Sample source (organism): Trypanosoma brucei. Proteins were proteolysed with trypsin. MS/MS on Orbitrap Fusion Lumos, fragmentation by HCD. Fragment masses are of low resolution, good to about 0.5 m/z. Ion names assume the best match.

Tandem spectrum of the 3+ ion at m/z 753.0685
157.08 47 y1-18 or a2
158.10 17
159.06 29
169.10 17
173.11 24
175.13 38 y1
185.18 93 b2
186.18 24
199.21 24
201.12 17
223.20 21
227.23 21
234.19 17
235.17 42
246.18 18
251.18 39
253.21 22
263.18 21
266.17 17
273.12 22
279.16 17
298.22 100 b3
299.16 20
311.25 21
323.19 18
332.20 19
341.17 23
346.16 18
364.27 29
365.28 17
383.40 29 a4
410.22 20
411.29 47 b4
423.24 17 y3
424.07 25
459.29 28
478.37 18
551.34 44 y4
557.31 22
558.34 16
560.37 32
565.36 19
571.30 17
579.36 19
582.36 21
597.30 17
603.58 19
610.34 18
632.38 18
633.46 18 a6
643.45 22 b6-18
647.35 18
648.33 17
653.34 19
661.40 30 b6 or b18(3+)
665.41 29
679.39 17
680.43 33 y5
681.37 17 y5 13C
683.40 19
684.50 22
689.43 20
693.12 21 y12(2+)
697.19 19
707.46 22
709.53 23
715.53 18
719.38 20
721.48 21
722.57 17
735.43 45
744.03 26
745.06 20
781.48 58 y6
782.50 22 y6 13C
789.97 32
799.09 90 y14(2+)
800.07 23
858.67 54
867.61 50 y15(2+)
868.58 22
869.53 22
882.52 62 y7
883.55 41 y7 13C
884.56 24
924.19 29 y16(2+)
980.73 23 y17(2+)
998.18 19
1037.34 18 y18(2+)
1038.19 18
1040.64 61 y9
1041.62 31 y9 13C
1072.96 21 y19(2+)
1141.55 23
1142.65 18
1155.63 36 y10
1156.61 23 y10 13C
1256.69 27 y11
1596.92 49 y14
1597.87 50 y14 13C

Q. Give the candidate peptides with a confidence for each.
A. LALILHPDKTDGTTTEQFTR 0.99

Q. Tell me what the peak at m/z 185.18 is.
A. The ion b2 accounts for m/z 185.18: the first 2 residues (LA), charge 1+.

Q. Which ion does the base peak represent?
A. The signal at m/z 298.22 is annotated b3: the first 3 residues (LAL), charge 1+.

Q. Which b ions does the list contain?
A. b2, b3 and b4.

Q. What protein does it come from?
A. Chaperone protein DNAJ, putative (Tb09.211.0140, Q38EE7), residues 32 to 51.